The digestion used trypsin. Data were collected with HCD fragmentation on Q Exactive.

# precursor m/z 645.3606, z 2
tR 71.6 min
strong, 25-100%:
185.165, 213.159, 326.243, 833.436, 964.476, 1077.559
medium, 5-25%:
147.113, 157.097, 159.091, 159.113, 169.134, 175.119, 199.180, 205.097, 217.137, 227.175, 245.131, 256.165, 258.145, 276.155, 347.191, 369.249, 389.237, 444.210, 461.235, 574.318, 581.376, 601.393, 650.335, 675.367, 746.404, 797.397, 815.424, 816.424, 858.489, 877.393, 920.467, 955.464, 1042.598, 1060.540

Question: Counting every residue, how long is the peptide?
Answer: Peptide length = 12 residues.

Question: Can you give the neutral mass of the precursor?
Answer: The expression (m/z − 1.00728) × 2 evaluates to 1288.707 Da.

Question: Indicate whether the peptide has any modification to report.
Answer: No, nothing to report.

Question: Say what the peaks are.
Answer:
147.11  y1
276.16  y2
347.19  y3
461.24  y4
574.32  y5
675.37  y6
746.40  y7
833.44  y8
964.48  y9
1077.56  y10
213.16  b2
326.24  b3
258.15  y2-H2O
444.21  y4-NH3
815.42  y8-H2O
1060.54  y10-NH3
185.17  a2
199.18  IL-CO internal
217.14  LM-CO internal
227.18  IL internal
245.13  LM internal
816.42  y8-H2O iso1

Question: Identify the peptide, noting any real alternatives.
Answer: VILMSATLNAEK
Estimated probability: 0.99

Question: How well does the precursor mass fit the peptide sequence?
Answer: The error is +0.4 ppm relative to the theoretical m/z of 645.3603.

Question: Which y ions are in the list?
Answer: y1, y2, y3, y4, y5, y6, y7, y8, y9 and y10.

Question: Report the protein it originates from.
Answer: ATP-dependent DNA/RNA helicase DHX36 (Dhx36, D4A2Z8), residues 354 to 365.

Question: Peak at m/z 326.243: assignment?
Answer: The annotation at m/z 326.243 is b3, which stands for the first 3 residues (VIL), charge 1+.